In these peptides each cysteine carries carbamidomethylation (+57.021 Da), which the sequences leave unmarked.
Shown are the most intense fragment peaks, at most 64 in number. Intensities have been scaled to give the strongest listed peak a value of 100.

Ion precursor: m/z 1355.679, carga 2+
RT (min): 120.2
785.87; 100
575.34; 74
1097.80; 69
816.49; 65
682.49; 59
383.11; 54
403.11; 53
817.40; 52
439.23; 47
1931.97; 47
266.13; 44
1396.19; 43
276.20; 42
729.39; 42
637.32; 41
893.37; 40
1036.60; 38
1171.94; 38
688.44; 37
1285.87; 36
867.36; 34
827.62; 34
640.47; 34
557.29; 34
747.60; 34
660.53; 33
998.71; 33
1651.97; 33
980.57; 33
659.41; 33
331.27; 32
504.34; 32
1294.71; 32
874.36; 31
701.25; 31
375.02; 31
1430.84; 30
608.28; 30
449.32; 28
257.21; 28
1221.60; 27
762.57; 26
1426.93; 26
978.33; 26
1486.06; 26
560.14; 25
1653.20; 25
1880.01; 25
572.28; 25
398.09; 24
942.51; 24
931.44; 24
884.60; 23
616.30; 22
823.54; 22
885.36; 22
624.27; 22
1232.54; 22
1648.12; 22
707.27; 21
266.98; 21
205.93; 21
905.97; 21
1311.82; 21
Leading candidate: M(+15.99)VQEALGAQGGLIDTLVDLETTYEK, probability 98%
Mods: oxidation on M1 | Elemental formula: C117H192N28O43S | Monoisotopic mass: 2709.3419 Da | Share of listed intensity explained: 25% | Source protein: DNA-directed RNA polymerase subunit beta' (rpoC, Q9RVW0) | Measured neutral mass: 2709.343 Da
Marked peaks:
785.87; 100 <none>
575.34; 74 <b5>
1097.80; 69 <y9>
816.49; 65 <b8>
682.49; 59 <none>
383.11; 54 <none>
403.11; 53 <none>
817.40; 52 <none>
439.23; 47 <y3>
1931.97; 47 <none>
266.13; 44 <none>
1396.19; 43 <none>
276.20; 42 <y2>
729.39; 42 <none>
637.32; 41 <none>
893.37; 40 <none>
1036.60; 38 <none>
1171.94; 38 <none>
688.44; 37 <b6>
1285.87; 36 <none>
867.36; 34 <none>
827.62; 34 <none>
640.47; 34 <none>
557.29; 34 <b5-H2O>
747.60; 34 <none>
660.53; 33 <none>
998.71; 33 <y8>
1651.97; 33 <none>
980.57; 33 <y8-H2O>
659.41; 33 <none>
331.27; 32 <none>
504.34; 32 <b4>
1294.71; 32 <y11-NH3>
874.36; 31 <none>
701.25; 31 <none>
375.02; 31 <none>
1430.84; 30 <none>
608.28; 30 <none>
449.32; 28 <none>
257.21; 28 <none>
1221.60; 27 <none>
762.57; 26 <none>
1426.93; 26 <y12>
978.33; 26 <none>
1486.06; 26 <none>
560.14; 25 <none>
1653.20; 25 <none>
1880.01; 25 <none>
572.28; 25 <none>
398.09; 24 <none>
942.51; 24 <none>
931.44; 24 <none>
884.60; 23 <none>
616.30; 22 <none>
823.54; 22 <none>
885.36; 22 <none>
624.27; 22 <none>
1232.54; 22 <y23++>
1648.12; 22 <none>
707.27; 21 <none>
266.98; 21 <none>
205.93; 21 <none>
905.97; 21 <none>
1311.82; 21 <y11>

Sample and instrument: Enzymatic digestion was performed using trypsin. Ion dissociation was performed by HCD. MS2 resolution: low (0.5 m/z tolerance).